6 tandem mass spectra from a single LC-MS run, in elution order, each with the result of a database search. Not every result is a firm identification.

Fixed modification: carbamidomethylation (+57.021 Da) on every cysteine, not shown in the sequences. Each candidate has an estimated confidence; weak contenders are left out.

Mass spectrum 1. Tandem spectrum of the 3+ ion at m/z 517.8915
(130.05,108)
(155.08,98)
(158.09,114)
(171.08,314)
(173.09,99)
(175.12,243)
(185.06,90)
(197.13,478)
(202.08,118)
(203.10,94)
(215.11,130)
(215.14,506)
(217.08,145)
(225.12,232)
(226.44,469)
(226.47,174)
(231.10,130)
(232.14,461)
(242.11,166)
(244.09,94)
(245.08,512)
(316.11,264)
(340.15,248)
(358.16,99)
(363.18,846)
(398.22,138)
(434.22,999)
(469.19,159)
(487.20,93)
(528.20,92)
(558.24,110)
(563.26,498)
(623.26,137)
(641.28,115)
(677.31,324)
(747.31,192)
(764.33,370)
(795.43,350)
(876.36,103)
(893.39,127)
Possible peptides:
1) ELDEATESNEAMGR (99%)
Modified residues: none; Chemical formula: C60H98N18O28S; Explained intensity: 75%; Bond coverage: 11 of 13; Protein's organism: Homo sapiens; Observed mass: 1550.653 Da; Order taken from the database: E1-D3
Fragment assignments:
y(1) 175.12
y(2) 232.14
y(3) 363.18
y(4) 434.22
y(5) 563.26
y(6) 677.31
y(7) 764.33
y(8) 893.39
b(3) 358.16
b(4) 487.20
b(5) 558.24
y(1)-NH3 158.09
y(2)-NH3 215.11
y(7)-NH3 747.31
y(8)-NH3 876.36
b(2)-H2O 225.12
b(3)-H2O 340.15
b(4)-H2O 469.19
b(6)-H2O 641.28
a(2) 215.14
AT-H2O internal 155.08
AT internal 173.09
SN internal 202.08
TE-CO internal 203.10
ES internal 217.08
TE internal 231.10
NE internal 244.09
DE internal 245.08
DEA internal 316.11

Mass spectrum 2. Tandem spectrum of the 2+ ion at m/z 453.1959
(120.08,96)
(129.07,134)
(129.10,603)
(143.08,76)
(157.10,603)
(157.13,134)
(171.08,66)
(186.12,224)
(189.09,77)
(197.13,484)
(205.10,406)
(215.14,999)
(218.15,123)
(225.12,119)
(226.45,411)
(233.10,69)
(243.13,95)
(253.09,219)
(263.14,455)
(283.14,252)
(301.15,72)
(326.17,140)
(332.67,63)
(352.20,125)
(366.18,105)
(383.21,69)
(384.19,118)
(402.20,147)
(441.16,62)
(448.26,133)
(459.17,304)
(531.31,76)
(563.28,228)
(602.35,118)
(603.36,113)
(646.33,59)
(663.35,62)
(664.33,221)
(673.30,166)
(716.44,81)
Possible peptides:
1) TMMEEHK (60%)
Observed mass: 904.377 Da
Fragment assignments:
y(5) 673.30
b(2) 233.10
y(1)-H2O 129.10
a(2) 205.10

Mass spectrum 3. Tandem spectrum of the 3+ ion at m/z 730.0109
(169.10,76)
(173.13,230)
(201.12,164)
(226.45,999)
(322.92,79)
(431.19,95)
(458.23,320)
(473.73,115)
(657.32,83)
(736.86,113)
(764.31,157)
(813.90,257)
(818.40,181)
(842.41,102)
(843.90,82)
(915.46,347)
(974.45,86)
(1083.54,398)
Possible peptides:
1) CSVCKEPIMPAPGQEETVR (90%)
Modified residues: only the fixed ones; Chemical formula: C90H150N26O31S3; Explained intensity: 53%; Bond coverage: 6 of 18; Protein's organism: Homo sapiens; Observed mass: 2187.011 Da; Order taken from the database: C1-E6, P10-A11, G13-R19
Fragment assignments:
y(7) 818.40
y(8) 915.46
y(8) 2+ 458.23
y(10) 1083.54
b(6) 764.31
b(7) 2+ 431.19
b(8) 974.45
PA internal 169.10
TV-CO internal 173.13
TV internal 201.12

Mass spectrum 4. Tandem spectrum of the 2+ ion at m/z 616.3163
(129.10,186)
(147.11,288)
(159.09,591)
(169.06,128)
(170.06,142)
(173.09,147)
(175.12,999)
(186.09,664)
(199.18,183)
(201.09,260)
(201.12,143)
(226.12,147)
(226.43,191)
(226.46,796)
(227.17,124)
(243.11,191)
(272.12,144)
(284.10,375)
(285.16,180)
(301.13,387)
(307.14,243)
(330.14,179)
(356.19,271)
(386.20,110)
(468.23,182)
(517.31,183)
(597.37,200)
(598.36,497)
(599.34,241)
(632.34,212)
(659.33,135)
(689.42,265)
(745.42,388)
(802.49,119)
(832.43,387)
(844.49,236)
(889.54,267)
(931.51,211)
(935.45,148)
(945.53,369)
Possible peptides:
1) WNVGVQAAVCK (90%)
Modified residues: only the fixed ones; Chemical formula: C54H86N16O15S; Explained intensity: 28%; Bond coverage: 4 of 10; Protein's organism: Homo sapiens; Observed mass: 1230.618 Da; Order taken from the database: W1-N2, G4-V9
Fragment assignments:
y(1) 147.11
y(2) 307.14
y(8) 832.43
y(9) 931.51
b(2) 301.13
y(1)-H2O 129.10
y(6)-NH3 659.33
b(2)-NH3 284.10
GVQA internal 356.19
immonium W 159.09
Another precursor seems to contribute: ANVTVLDTQIR (2+, m/z 615.35): y(1) 175.12, b(2) 186.09, b(3) 285.16, b(4) 386.20, y(4) 517.31, b(6) 598.36, y(5) 632.34, y(6) 745.42, y(7) 844.49

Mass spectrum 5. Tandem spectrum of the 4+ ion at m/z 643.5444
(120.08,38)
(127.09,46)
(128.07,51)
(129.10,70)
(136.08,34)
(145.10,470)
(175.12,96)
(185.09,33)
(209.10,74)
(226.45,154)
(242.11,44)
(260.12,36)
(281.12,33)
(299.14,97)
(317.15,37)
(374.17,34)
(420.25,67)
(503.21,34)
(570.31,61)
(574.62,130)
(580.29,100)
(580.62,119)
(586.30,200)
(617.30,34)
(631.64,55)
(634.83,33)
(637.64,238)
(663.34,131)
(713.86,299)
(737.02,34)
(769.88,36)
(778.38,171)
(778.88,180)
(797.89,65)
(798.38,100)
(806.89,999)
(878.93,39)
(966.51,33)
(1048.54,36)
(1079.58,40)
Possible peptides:
1) ESM[Oxidation]DTINHASQLVEQAHDMRDK (55%)
2) ESMDTINHASQLVEQAHDM[Oxidation]RDK (5%)
Observed mass: 2570.148 Da
Fragment assignments (top candidate):
y(13) 2+ 778.88
y(1)-H2O 129.10
y(13)-H2O 2+ 769.88

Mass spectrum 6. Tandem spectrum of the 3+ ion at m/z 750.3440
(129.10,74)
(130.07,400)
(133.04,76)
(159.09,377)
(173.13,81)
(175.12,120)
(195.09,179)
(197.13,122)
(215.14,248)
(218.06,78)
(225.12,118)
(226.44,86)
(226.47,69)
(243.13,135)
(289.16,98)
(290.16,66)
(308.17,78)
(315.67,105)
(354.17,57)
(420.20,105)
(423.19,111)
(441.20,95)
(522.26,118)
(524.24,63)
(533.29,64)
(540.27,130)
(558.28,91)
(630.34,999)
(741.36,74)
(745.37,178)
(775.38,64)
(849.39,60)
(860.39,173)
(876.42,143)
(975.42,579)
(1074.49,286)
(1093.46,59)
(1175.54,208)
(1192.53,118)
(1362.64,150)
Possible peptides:
1) ELESVLGCWTVDDDPLMNR (99%)
Modified residues: only the fixed ones; Chemical formula: C95H149N25O34S2; Explained intensity: 67%; Bond coverage: 12 of 18; Protein's organism: Homo sapiens; Observed mass: 2248.010 Da; Order taken from the database: E1-L2, E3-V5, L6-W9
Fragment assignments:
y(1) 175.12
y(2) 289.16
y(3) 420.20
y(4) 533.29
y(5) 630.34
y(5) 2+ 315.67
y(6) 745.37
y(7) 860.39
y(8) 975.42
b(2) 243.13
b(5) 558.28
b(9) 1074.49
b(10) 1175.54
b(2)-H2O 225.12
b(3)-H2O 354.17
b(4)-H2O 441.20
b(5)-H2O 540.27
a(2) 215.14
GC internal 218.06
immonium C(cam) 133.04
immonium W 159.09

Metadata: Taxon: Homo sapiens. Sample details: material: decellularized placental extracellular matrix. The proteins underwent trypsin digestion. Run on Orbitrap Exploris 480.